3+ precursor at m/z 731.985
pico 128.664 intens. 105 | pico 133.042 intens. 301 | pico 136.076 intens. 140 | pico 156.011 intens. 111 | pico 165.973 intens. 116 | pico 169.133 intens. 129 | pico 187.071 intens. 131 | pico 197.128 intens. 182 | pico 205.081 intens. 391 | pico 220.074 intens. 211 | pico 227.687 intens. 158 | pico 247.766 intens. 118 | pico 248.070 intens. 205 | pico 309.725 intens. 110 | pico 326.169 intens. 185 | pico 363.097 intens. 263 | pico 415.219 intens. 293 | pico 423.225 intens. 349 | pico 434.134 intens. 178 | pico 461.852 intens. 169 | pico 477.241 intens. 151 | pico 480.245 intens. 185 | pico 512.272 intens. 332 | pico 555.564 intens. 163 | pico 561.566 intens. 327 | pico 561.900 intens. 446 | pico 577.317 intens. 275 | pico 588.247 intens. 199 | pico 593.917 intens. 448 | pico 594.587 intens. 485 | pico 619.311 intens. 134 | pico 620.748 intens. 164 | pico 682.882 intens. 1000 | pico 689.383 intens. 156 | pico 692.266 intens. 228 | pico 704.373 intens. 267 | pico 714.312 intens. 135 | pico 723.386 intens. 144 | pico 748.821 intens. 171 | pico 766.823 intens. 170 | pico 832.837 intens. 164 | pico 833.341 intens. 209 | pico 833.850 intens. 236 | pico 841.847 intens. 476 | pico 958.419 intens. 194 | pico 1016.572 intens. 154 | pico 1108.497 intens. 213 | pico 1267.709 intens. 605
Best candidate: C[+57.0215]SDAAGYPHATHDLEGPPLDA
Conf.: 0.90
PTMs: carbamidomethylation on C1
Neutral mass: 2192.933 Da
Cleavage: one end was not made by the enzyme
Order taken from the database: C1-S2, A5-L14, E15-G16, P18-L19, D20-A21
Assignments:
133.042: a1
136.076: imm Y
187.071: y2-H2O
205.081: y2
220.074: a2
248.070: b2
326.169: PLD internal
363.097: b3
415.219: y4
423.225: PPLD internal
434.134: b4
512.272: y5
748.821: b14++
832.837: b16-H2O++
833.341: b16-H2O++ isotope
833.850: b16-H2O++ 2nd isotope
841.847: b16++

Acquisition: The sample originates from Homo sapiens. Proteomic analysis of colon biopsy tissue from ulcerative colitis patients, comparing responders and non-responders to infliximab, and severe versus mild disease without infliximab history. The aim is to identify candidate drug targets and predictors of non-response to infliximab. Conditions of this sample: material: colon biopsy tissue; clinical group: severe ulcerative colitis; treatment: none (no infliximab history). Digest: trypsin. Fragmentation: HCD; instrument: Orbitrap Exploris 480.